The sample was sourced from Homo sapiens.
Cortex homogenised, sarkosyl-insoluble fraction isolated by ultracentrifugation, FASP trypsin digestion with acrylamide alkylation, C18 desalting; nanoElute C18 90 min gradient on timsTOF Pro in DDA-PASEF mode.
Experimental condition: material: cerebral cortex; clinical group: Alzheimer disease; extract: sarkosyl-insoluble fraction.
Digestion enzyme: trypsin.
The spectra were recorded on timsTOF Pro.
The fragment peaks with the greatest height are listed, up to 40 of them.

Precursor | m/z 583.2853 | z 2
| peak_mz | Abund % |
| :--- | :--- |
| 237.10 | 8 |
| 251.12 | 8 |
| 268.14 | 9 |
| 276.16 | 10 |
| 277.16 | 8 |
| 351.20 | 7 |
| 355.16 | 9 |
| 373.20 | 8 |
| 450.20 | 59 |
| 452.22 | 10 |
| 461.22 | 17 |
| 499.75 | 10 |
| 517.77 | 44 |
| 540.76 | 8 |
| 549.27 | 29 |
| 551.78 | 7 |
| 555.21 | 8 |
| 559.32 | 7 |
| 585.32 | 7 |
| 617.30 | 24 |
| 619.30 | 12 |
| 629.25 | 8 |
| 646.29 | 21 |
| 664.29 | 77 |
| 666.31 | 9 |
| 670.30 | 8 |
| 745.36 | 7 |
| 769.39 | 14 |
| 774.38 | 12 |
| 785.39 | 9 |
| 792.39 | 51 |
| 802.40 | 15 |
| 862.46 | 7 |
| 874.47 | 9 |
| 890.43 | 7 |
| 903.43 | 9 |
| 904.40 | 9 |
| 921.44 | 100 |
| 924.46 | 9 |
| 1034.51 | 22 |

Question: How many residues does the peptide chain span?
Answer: A total of 9 residues.

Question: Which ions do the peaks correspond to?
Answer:
| m/z | ion |
|---|---|
| 276.16 | y2 |
| 450.20 | y3 |
| 452.22 | y7-H2O 2+ |
| 461.22 | y7 2+ |
| 517.77 | y8 2+ |
| 549.27 | y4 |
| 617.30 | b5 |
| 646.29 | y5-H2O |
| 664.29 | y5 |
| 774.38 | y6-H2O |
| 792.39 | y6 |
| 903.43 | y7-H2O |
| 904.40 | y7-NH3 |
| 921.44 | y7 |
| 1034.51 | y8 |

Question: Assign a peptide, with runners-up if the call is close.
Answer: MLEKDVC(pam)EK
Assignment confidence: 0.99

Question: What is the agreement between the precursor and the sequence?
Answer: theoretical_mz=583.2832; error=+3.6 ppm.

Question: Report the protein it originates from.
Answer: Protein RUFY3 (RUFY3, Q7L099), residues 379 to 387.

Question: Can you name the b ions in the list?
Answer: b5.